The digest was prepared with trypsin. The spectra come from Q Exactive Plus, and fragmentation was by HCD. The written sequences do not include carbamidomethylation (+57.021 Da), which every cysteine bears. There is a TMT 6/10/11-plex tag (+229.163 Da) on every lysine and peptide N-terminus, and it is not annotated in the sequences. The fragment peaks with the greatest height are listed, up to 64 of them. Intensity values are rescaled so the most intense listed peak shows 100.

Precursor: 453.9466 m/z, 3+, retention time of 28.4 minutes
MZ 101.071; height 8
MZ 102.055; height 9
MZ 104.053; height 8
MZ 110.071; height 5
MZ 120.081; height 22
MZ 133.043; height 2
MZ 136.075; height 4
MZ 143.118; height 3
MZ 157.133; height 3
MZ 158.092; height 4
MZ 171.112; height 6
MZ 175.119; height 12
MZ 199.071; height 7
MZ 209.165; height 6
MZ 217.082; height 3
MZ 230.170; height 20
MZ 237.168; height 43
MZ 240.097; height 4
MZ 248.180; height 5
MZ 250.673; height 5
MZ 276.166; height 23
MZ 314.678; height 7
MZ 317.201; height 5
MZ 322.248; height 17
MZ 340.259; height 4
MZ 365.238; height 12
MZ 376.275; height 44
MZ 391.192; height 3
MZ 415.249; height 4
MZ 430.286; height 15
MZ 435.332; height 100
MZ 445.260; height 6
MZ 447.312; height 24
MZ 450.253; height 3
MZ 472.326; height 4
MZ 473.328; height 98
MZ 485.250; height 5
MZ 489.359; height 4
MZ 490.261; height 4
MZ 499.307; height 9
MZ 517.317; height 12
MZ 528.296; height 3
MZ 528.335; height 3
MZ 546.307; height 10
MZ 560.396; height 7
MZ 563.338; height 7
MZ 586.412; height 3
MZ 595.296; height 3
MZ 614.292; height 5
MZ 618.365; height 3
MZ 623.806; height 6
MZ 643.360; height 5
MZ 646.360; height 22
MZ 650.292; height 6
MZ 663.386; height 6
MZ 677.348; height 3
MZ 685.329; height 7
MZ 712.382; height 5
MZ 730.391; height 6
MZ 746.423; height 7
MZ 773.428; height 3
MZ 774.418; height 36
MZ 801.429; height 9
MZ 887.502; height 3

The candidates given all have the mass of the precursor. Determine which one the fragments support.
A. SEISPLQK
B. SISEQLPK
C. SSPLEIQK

B; SISEQLPK. Matches among the b and y ions: 3 for A, 10 for B and 2 for C.

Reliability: firm, 99%
Fragment annotation:
| m/z | ion |
|---|---|
| 101.071 | Imm-Q |
| 102.055 | Imm-E |
| 230.170 | intact tag |
| 237.168 | y2++ |
| 317.201 | b1 |
| 376.275 | y1 |
| 430.286 | b2 |
| 473.328 | y2 |
| 499.307 | b3-H2O |
| 517.317 | b3 |
| 586.412 | y3 |
| 618.365 | a4 |
| 646.360 | b4 |
| 746.423 | a5 |
| 774.418 | b5 |
| 887.502 | b6 |